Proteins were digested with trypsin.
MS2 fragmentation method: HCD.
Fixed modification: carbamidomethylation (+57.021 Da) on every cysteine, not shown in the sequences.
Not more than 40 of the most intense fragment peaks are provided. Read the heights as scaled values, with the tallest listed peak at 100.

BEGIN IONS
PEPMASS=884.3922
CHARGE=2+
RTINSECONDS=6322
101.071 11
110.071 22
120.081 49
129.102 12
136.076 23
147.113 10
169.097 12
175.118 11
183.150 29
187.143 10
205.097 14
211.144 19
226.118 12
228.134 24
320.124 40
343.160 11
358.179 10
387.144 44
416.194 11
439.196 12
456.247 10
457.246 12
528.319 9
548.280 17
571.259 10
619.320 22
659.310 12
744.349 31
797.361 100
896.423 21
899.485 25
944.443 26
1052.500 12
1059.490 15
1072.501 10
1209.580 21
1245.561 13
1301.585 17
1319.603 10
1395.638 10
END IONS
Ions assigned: y7 at 797.361, Imm-F at 120.081, y3 at 387.144, b3 at 320.124, Imm-Y at 136.076, Imm-H at 110.071, int PEALHA at 619.320, y8 at 896.423, y12 at 1301.585, int PEALH at 548.280, y9 at 1059.490, b2 at 205.097, Imm-Q at 101.071, y5 at 571.259
What it could be:
1) FGDFGGQYVPEALHAC (0.99)
Modifications: only the fixed ones | Formula: C80H110N20O24S | Calculated monoisotopic mass: 1766.7723 Da | Mass error: -1.4 ppm | Backbone bonds with an ion: 8 of 15 | Peptide ends: one end was not made by the enzyme | Stretches of unproven order: F1-G2, G5-Q7, P10-E11, A12-L13, H14-C16